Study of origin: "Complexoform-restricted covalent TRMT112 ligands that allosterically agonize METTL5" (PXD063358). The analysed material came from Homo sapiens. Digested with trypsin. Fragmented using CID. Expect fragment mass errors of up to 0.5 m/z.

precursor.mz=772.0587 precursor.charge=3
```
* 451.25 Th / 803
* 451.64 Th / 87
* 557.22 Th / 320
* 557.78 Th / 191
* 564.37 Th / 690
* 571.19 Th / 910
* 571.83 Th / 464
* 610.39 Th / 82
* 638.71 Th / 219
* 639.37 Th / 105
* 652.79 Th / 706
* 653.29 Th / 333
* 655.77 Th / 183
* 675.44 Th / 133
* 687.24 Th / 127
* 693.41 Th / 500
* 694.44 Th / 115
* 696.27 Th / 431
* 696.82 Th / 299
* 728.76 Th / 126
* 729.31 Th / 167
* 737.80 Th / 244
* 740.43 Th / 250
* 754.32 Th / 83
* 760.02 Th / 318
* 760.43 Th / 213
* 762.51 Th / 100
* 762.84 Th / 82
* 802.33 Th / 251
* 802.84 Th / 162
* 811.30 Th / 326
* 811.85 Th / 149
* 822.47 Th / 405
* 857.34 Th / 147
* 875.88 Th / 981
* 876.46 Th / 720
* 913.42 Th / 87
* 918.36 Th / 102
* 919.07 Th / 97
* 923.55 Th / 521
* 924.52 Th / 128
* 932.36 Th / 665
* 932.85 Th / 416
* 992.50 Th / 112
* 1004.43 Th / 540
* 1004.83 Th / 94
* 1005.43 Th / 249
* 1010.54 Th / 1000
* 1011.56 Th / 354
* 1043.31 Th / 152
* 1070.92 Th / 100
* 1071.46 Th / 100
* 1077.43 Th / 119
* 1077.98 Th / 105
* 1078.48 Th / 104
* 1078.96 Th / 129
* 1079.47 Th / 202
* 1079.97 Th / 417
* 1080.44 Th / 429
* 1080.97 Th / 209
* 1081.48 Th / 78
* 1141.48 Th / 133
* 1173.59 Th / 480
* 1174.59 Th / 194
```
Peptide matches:
1. (+304.21)-SAFSC(+57.02)FHYSTEEIK(+304.21) [99%]
PTMs: a TMTpro tag on the N-terminus, carbamidomethylation on C5 and a TMTpro tag on K14
Elemental formula: C92[13C]14H158N20[15N]4O31S
Error: -2.3 ppm
Intensity explained: 60%
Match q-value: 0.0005
Protein: Mitochondrial intermembrane space import and assembly protein 40 (CHCHD4, Q8N4Q1)
Organism: Homo sapiens
Observed mass: 2313.154 Da
Assigned peaks:
| m/z | ion |
|---|---|
| 451.25 | y1 |
| 564.37 | y2 |
| 571.19 | b7++ |
| 610.39 | b3 |
| 652.79 | b8++ |
| 655.77 | y8++ |
| 675.44 | y3-H2O |
| 687.24 | b9-H2O++ |
| 693.41 | y3 |
| 694.44 | y3 13C |
| 696.27 | b9++ |
| 729.31 | y9++ |
| 737.80 | b10-H2O++ |
| 802.33 | b11-H2O++ |
| 811.30 | b11++ |
| 822.47 | y4 |
| 857.34 | b5 |
| 875.88 | b12++ |
| 923.55 | y5 |
| 924.52 | y5 13C |
| 932.36 | b13++ |
| 992.50 | y6-H2O |
| 1004.43 | b6 |
| 1010.54 | y6 |
| 1011.56 | y6 13C |
| 1141.48 | b7 |
| 1173.59 | y7 |
| 1174.59 | y7 13C |